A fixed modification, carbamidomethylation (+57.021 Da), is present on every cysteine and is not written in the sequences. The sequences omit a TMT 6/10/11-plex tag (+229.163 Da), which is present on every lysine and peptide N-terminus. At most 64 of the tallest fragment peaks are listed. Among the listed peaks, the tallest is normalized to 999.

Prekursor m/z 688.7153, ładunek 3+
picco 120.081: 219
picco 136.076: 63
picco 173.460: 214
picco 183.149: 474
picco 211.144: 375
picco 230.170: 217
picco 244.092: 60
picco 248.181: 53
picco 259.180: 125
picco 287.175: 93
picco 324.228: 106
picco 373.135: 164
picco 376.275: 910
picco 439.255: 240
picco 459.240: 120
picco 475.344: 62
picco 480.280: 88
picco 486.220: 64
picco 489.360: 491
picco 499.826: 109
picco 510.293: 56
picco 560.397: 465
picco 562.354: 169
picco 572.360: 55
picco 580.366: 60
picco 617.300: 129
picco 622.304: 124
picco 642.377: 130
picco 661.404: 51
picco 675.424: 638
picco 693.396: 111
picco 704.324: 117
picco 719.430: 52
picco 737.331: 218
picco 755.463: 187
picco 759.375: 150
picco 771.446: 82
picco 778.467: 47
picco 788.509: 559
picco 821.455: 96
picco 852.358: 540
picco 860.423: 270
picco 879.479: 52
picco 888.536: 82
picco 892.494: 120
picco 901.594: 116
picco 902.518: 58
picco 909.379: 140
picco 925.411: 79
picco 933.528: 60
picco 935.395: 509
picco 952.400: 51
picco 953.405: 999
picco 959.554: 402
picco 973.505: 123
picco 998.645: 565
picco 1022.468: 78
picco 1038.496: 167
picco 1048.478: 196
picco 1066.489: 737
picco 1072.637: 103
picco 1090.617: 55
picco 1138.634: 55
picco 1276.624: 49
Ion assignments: 376.275: y1, 489.360: y2, 560.397: y3, 675.424: y4, 788.509: y5, 901.594: y6, 998.645: y7, 499.826: y7++, 459.240: b2, 622.304: b3, 737.331: b4, 852.358: b5, 953.405: b6, 1066.489: b7, 1276.624: b9, 935.395: b6-H2O, 1048.478: b7-H2O, 925.411: a6, 1038.496: a7, 183.149: int(IP-CO), 211.144: int(IP), 324.228: int(IPI), 439.255: int(PILD), 510.293: int(PILDA), 136.076: imm. Y, 230.170: tag ion
First choice: NDYDDTIPILDALK
Chance of being right: 99%
PTMs: only the fixed ones; Molecular formula: C87[13C]8H152N18[15N]2O30; Monoisotopic mass: 2063.1192 Da; Explained intensity: 68%; Bond coverage: 12 of 13; Protein match: Mucosa-associated lymphoid tissue lymphoma translocation protein 1 (MALT1, Q9UDY8); Protein's organism: Homo sapiens; Neutral mass: 2063.124 Da

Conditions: The sample was prepared from Homo sapiens. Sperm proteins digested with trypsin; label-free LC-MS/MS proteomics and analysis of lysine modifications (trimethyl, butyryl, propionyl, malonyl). Sample conditions: material: sperm from semen; clinical group: normal. Proteins were digested with trypsin. Instrument used: Orbitrap Fusion. Fragmentation used: HCD.